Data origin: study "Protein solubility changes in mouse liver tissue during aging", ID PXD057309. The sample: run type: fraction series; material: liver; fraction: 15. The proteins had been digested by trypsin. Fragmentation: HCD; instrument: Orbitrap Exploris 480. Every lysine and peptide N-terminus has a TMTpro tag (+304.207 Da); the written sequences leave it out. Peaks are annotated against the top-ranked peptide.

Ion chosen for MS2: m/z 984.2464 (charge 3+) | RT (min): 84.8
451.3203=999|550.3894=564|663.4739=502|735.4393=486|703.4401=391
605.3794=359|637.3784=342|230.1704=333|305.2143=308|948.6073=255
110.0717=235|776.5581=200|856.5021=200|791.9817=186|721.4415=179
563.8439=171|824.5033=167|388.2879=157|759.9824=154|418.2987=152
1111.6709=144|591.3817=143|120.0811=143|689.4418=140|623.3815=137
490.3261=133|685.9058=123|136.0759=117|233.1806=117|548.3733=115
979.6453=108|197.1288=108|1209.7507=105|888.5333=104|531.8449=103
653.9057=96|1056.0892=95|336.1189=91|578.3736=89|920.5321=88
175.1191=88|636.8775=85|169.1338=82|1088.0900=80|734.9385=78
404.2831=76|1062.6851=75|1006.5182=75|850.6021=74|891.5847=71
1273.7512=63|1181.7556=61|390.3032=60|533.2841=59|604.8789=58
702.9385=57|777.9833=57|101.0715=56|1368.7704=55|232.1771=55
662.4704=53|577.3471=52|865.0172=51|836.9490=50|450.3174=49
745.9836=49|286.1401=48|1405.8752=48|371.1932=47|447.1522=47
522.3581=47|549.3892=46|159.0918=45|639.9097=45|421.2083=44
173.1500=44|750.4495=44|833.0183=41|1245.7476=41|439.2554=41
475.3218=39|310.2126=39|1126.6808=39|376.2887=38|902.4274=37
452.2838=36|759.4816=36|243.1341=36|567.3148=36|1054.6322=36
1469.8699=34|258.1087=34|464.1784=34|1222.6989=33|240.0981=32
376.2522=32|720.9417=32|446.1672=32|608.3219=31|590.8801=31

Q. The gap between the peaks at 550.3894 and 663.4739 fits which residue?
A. The residue matching the gap of 113.0845 is leucine or isoleucine (L/I), residue mass 113.0841.

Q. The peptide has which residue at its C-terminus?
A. K, that is, lysine.

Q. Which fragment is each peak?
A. {"451.3203": "y1 +K", "550.3894": "y2 +V", "663.4739": "y3 +L", "776.5581": "y4 +I", "891.5847": "y5 +D", "948.6073": "y6 +G", "1111.6709": "y7 +Y", "1368.7704": "y9 +EQ", "418.2987": "b1 +L", "850.6021": "b2 +K", "979.6453": "b3 +E", "490.3261": "b3²⁺", "1126.6808": "b4 +M[Oxidation]", "563.8439": "b4²⁺", "1273.7512": "b5 +F", "637.3784": "b5²⁺", "685.9058": "b6²⁺ +P", "1469.8699": "b7 +V", "735.4393": "b7²⁺", "791.9817": "b8²⁺ +I", "856.5021": "b9²⁺ +E", "920.5321": "b10²⁺ +Q", "1088.0900": "b13²⁺ +YGD", "1222.6989": "y8-NH3", "1062.6851": "b4-CH4SO", "1209.7507": "b5-CH4SO", "1405.8752": "b7-CH4SO", "390.3032": "a1", "1245.7476": "a5", "169.1338": "internal-PV-CO", "197.1288": "internal-PV", "240.0981": "internal-EQ-H2O", "243.1341": "internal-IE", "258.1087": "internal-EQ", "286.1401": "internal-GDI", "310.2126": "internal-PVI", "336.1189": "internal-YGD", "371.1932": "internal-IEQ", "439.2554": "internal-PVIE", "464.1784": "internal-QYGD", "567.3148": "internal-PVIEQ", "101.0715": "imm(Q)", "120.0811": "imm(F)", "136.0759": "imm(Y)", "305.2143": "tag ion"}

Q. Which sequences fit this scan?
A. LKEM[Oxidation]FPVIEQYGDILVK
Probability correct: 0.99

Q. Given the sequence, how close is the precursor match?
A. From the calculated m/z, 984.2430, an error of +3.5 ppm follows.

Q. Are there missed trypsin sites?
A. Yes, 1: after K2.

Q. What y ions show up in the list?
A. y1, y2, y3, y4, y5, y6, y7 and y9.

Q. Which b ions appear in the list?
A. b1, b2, b3, b4, b5, b6, b7, b8, b9, b10 and b13.